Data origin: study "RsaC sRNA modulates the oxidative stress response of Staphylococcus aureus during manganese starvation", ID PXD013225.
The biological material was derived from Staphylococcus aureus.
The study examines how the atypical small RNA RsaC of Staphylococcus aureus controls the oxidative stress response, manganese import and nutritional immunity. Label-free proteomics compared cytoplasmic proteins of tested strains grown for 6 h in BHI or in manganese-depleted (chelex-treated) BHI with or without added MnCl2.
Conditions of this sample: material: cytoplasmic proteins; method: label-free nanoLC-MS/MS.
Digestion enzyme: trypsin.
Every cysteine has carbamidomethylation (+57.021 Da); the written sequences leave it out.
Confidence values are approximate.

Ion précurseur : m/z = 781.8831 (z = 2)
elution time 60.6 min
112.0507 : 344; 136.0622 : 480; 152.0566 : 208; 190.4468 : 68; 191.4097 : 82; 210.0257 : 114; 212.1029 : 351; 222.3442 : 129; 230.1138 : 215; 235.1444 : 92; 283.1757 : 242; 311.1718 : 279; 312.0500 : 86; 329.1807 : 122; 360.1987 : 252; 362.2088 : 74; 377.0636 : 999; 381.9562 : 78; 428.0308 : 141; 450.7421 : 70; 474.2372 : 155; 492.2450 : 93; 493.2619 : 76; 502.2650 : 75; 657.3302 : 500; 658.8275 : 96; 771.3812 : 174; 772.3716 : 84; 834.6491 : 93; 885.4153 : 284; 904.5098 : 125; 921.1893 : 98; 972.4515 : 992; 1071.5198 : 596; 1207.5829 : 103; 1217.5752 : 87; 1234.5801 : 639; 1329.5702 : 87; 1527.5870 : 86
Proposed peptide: GATVYVSNNPAEQGR
Match confidence: 0.99
Other possibilities: -
Molecular formula: C65H103N21O24; Share of listed intensity explained: 53%; Bond coverage: 8 of 14; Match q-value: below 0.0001; Measured neutral mass: 1561.752 Da
Peak labels: 212.1029 is b3-H2O, 230.1138 is b3, 311.1718 is b4-H2O, 329.1807 is b4, 360.1987 is y3, 362.2088 is internal-VYV, 474.2372 is b5-H2O, 492.2450 is b5, 657.3302 is y6, 771.3812 is y7, 885.4153 is y8, 972.4515 is y9, 1071.5198 is y10, 1234.5801 is y11